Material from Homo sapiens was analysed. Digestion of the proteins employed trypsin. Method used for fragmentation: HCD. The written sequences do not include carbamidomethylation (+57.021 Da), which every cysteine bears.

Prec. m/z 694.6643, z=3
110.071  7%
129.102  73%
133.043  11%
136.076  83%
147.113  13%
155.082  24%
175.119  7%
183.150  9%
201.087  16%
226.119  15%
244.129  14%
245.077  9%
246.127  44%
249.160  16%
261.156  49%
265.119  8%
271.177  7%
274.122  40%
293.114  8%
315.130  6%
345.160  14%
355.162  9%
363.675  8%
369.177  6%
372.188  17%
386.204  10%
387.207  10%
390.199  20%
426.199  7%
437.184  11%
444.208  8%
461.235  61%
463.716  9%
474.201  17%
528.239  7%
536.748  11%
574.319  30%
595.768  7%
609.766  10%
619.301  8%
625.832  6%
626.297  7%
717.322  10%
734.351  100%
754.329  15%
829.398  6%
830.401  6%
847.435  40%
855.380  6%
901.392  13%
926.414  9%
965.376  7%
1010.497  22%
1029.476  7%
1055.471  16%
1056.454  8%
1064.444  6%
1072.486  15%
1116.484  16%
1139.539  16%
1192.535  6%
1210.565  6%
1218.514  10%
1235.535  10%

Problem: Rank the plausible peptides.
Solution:
- [Carbamyl]-KVDKNDEAEYICIAENK (99%)

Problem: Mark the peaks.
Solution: [(129.102, "y1-H2O"), (133.043, "imm C(cam)"), (136.076, "imm Y"), (147.113, "y1"), (201.087, "internal EA"), (244.129, "y2-NH3"), (245.077, "internal DE"), (246.127, "internal IC-CO"), (261.156, "y2"), (265.119, "internal EY-CO"), (271.177, "b2"), (274.122, "internal IC"), (293.114, "internal EY"), (315.130, "internal AEN"), (345.160, "internal CIA"), (363.675, "b6-NH3++"), (369.177, "b3-NH3"), (372.188, "b6++"), (386.204, "b3"), (387.207, "internal ICI"), (390.199, "y3"), (437.184, "internal YIC"), (444.208, "y4-NH3"), (461.235, "y4"), (463.716, "b8-NH3++"), (474.201, "internal CIAE"), (528.239, "b9-NH3++"), (536.748, "b9++"), (574.319, "y5"), (609.766, "b10-NH3++"), (717.322, "y6-NH3"), (734.351, "y6"), (830.401, "y7-NH3"), (847.435, "y7"), (855.380, "b7-NH3"), (926.414, "b8-NH3"), (1010.497, "y8"), (1055.471, "b9-NH3"), (1072.486, "b9"), (1139.539, "y9")]

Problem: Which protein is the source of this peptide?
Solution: Neural cell adhesion molecule 1 (NCAM1, P13591), residues 276 to 292.